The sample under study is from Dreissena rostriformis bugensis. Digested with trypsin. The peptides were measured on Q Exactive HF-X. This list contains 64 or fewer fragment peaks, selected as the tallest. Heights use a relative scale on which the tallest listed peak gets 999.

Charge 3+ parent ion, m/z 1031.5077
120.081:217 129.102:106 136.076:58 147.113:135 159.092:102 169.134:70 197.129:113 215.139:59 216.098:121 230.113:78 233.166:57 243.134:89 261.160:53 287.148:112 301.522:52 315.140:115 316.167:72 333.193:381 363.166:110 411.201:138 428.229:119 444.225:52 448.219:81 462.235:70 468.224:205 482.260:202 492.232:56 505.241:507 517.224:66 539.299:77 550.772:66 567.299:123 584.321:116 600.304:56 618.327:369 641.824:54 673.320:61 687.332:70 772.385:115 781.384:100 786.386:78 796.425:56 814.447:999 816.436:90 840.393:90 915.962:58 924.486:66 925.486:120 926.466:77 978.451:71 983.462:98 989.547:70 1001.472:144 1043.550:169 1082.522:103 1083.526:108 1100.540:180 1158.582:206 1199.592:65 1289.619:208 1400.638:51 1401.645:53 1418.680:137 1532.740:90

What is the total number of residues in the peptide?
Length: 28 residues.

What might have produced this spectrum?
1. QWLGVSDASGVVTNFLEMDTQPVLGDWK (prob. 99%)

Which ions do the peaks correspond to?
814.447 y7, 505.241 y4, 333.193 y2, 618.327 y5, 120.081 F immonium, 1289.619 y11, 1158.582 y10, 468.224 b4-NH3, 482.260 int PVLGD, 1100.540 b11, 1043.550 y9, 1001.472 b10, 411.201 b3-NH3, 1418.680 y12, 147.113 y1, 567.299 b5-NH3, 216.098 y3-NH3++, 925.486 y8-NH3, 428.229 b3, 584.321 b5, 197.129 int PV, 287.148 a2, 363.166 int TNF, 1083.526 b11-H2O isotope, 129.102 y1-H2O, 1082.522 b11-H2O, 159.092 W immonium, 983.462 b10-H2O, 840.393 b8-NH3, 243.134 int LE, 448.219 y3, 230.113 int TQ, 786.386 b7, 316.167 y2-NH3, 462.235 int VTNF, 169.134 int PV-CO, 924.486 y8-H2O, 1199.592 b12, 215.139 int LE-CO, 233.166 int FL-CO, 1401.645 y12-NH3, 261.160 int FL, 1400.638 y12-H2O

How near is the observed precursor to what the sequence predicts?
Compared with the calculated m/z (1031.5060), the error amounts to +1.7 ppm.

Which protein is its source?
Alpha-2-macroglobulin bait region domain-containing protein (DPMN_108531, A0A9D4QLA3, Dreissena polymorpha), residues 165 to 192.